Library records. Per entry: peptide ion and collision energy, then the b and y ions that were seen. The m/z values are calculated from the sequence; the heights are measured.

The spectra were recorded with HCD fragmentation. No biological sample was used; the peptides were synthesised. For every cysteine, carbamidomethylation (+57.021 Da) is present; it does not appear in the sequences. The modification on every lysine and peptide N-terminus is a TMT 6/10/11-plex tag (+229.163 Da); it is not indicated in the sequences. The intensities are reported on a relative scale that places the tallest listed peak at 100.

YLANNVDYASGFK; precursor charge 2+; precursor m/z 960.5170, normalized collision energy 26
(376.2757,55) = y1;
(393.2336,72) = b1;
(506.3176,73) = b2;
(523.3442,17) = y2;
(577.3547,49) = b3;
(580.3656,33) = y3;
(667.3976,42) = y4;
(691.3976,22) = b4;
(738.4348,33) = y5;
(805.4406,23) = b5;
(901.4981,100) = y6;
(904.5090,38) = b6;
(1016.5250,33) = y7;
(1019.5359,80) = b7;
(1115.5934,10) = y8;
(1182.5992,13) = b8;
(1229.6364,11) = y9;
(1253.6364,12) = b9;
(1340.6685,6) = b10;
(1414.7164,11) = y11;
(1527.8004,6) = y12;
(1544.7583,4) = b12

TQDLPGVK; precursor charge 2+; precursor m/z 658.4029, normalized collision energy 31
(331.2179,14) = b1;
(376.2757,24) = y1;
(459.2765,8) = b2;
(475.3441,3) = y2;
(532.3656,6) = y3;
(574.3034,100) = b3;
(629.4184,81) = y4;
(687.3875,48) = b4;
(742.5024,66) = y5;
(784.4402,1) = b5;
(841.4617,4) = b6;
(857.5294,8) = y6;
(940.5301,12) = b7;
(985.5880,10) = y7

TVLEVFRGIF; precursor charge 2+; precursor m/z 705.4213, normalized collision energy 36
(166.0863,15) = y1;
(279.1703,6) = y2;
(331.2179,62) = b1;
(336.1918,1) = y3;
(430.2863,45) = b2;
(492.2929,9) = y4;
(537.8291,68) = b7^2;
(543.3704,35) = b3;
(566.3398,31) = b8^2;
(622.8818,30) = b9^2;
(639.3613,12) = y5;
(672.4130,100) = b4;
(738.4297,45) = y6;
(771.4814,80) = b5;
(867.4723,31) = y7;
(918.5498,25) = b6;
(980.5564,55) = y8;
(1079.6248,49) = y9

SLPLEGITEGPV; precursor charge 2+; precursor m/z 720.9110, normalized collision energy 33
(215.1390,100) = y2;
(272.1605,44) = y3;
(317.2022,7) = b1;
(401.2031,3) = y4;
(430.2863,32) = b2;
(502.2508,4) = y5;
(527.3391,2) = b3;
(640.4232,14) = b4;
(769.4657,24) = b5;
(826.4872,42) = b6;
(939.5712,27) = b7;
(1040.6189,12) = b8;
(1169.6615,15) = b9;
(1226.6830,19) = b10

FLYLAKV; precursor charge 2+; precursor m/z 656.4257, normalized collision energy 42
(377.2386,100) = b1;
(475.3441,34) = y2;
(490.3227,72) = b2;
(546.3813,45) = y3;
(653.3860,57) = b3;
(659.4653,19) = y4;
(766.4701,26) = b4;
(822.5287,20) = y5;
(837.5072,22) = b5;
(935.6127,14) = y6

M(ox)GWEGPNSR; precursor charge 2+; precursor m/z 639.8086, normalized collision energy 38
(175.1190,37) = y1;
(262.1510,9) = y2;
(376.1939,1) = y3;
(377.2056,11) = b1;
(434.2271,5) = b2;
(473.2467,9) = y4;
(530.2681,100) = y5;
(620.3064,9) = b3;
(659.3107,12) = y6;
(749.3490,12) = b4;
(806.3704,11) = b5;
(845.3900,7) = y7;
(902.4115,42) = y8;
(903.4232,17) = b6;
(1017.4661,2) = b7;
(1104.4982,1) = b8

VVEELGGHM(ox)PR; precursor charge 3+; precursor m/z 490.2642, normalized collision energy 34
(175.1190,4) = y1;
(272.1717,17) = y2;
(278.6367,12) = y4^2;
(307.1474,10) = y5^2;
(329.2386,18) = b1;
(335.6581,20) = y6^2;
(392.2001,11) = y7^2;
(419.2071,11) = y3;
(428.3070,32) = b2;
(525.7927,6) = b8^2;
(556.2661,7) = y4;
(557.3496,58) = b3;
(599.3104,1) = b9^2;
(613.2875,8) = y5;
(670.3090,39) = y6;
(686.3922,100) = b4;
(783.3930,4) = y7;
(799.4763,7) = b5;
(856.4977,6) = b6;
(912.4356,1) = y8;
(913.5192,9) = b7

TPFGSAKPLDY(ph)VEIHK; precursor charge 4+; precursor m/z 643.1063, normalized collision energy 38
(257.1710,85) = y2^2;
(313.7130,22) = y3^2;
(331.2179,33) = b1;
(376.2757,68) = y1;
(378.2343,6) = y4^2;
(427.7685,2) = y5^2;
(428.2707,1) = b2;
(513.3347,80) = y2;
(549.2833,8) = y6^2;
(574.3474,100) = b7^2;
(575.3391,14) = b3;
(593.9985,2) = y10^3;
(606.7968,3) = y7^2;
(626.4187,21) = y3;
(632.3605,8) = b4;
(646.6882,1) = y12^3;
(679.4158,12) = b9^2;
(711.8652,14) = y9^2;
(714.7182,2) = y14^3;
(719.3926,3) = b5;
(732.0499,1) = b15^3;
(736.9293,43) = b10^2;
(747.0692,14) = y15^3;
(755.4613,16) = y4;
(790.4297,4) = b6;
(854.5297,3) = y5;
(858.4442,28) = b11^2;
(890.4941,2) = y10^2;
(907.9783,9) = b12^2;
(972.4996,32) = b13^2;
(1029.0416,5) = b14^2;
(1097.5593,2) = y6;
(1120.1001,2) = y15^2;
(1147.6876,3) = b7;
(1422.7231,2) = y9

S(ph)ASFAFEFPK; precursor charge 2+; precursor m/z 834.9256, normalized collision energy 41
(376.2757,35) = y1;
(397.1686,12) = b1;
(473.3285,100) = y2;
(620.3969,14) = y3;
(702.3062,2) = b4;
(749.4395,5) = y4;
(773.3433,2) = b5;
(896.5079,4) = y5;
(967.5450,2) = y6

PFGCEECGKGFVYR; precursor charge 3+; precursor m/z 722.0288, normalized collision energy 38
(175.1190,100) = y1;
(338.1823,16) = y2;
(437.2507,10) = y3;
(474.2914,26) = b2;
(499.8029,3) = y6^2;
(528.3136,12) = y7^2;
(531.3129,20) = b3;
(584.3191,6) = y4;
(608.3289,21) = y8^2;
(641.3406,18) = y5;
(672.8502,17) = y9^2;
(691.3435,24) = b4;
(737.3715,5) = y10^2;
(762.3730,9) = b9^2;
(790.8837,23) = b10^2;
(817.3868,6) = y11^2;
(820.3861,23) = b5;
(845.8976,24) = y12^2;
(864.4179,31) = b11^2;
(913.9521,16) = b12^2;
(919.4318,13) = y13^2;
(949.4287,20) = b6;
(995.4838,21) = b13^2;
(998.5984,3) = y6;
(1055.6199,6) = y7;
(1215.6506,7) = y8;
(1344.6931,4) = y9

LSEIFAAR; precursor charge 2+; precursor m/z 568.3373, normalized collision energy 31
(175.1190,100) = y1;
(246.1561,6) = y2;
(317.1932,6) = y3;
(343.2543,41) = b1;
(430.2863,11) = b2;
(464.2616,8) = y4;
(559.3289,89) = b3;
(577.3456,37) = y5;
(672.4130,67) = b4;
(706.3882,9) = y6;
(793.4203,55) = y7;
(819.4814,50) = b5;
(890.5185,50) = b6;
(961.5556,38) = b7

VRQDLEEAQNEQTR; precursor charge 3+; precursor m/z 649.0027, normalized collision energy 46
(175.1190,46) = y1;
(243.1735,20) = b2^2;
(276.1666,13) = y2;
(307.2028,8) = b3^2;
(329.2386,28) = b1;
(364.7163,100) = b4^2;
(404.2252,20) = y3;
(421.2583,7) = b5^2;
(485.3397,13) = b2;
(485.7796,28) = b6^2;
(533.2678,11) = y4;
(550.3009,33) = b7^2;
(585.8195,13) = b8^2;
(613.3983,3) = b3;
(647.3107,16) = y5;
(649.8488,7) = b9^2;
(706.8702,3) = b10^2;
(728.4252,17) = b4;
(775.3693,9) = y6;
(841.5093,3) = b5;
(846.4064,15) = y7;
(970.5519,6) = b6;
(975.4490,9) = y8;
(1099.5945,7) = b7;
(1104.4916,4) = y9;
(1170.6316,3) = b8;
(1217.5757,5) = y10;
(1332.6027,1) = y11

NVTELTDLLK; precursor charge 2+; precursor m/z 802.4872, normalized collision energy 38
(344.2131,100) = b1;
(376.2757,100) = y1;
(443.2816,54) = b2;
(489.3598,34) = y2;
(544.3292,26) = b3;
(602.4438,59) = y3;
(673.3718,47) = b4;
(717.4708,16) = y4;
(786.4559,24) = b5;
(818.5185,23) = y5;
(887.5035,10) = b6;
(931.6025,15) = y6;
(1002.5305,46) = b7;
(1060.6451,8) = y7;
(1115.6146,17) = b8;
(1161.6929,18) = y8;
(1228.6986,9) = b9;
(1260.7612,6) = y9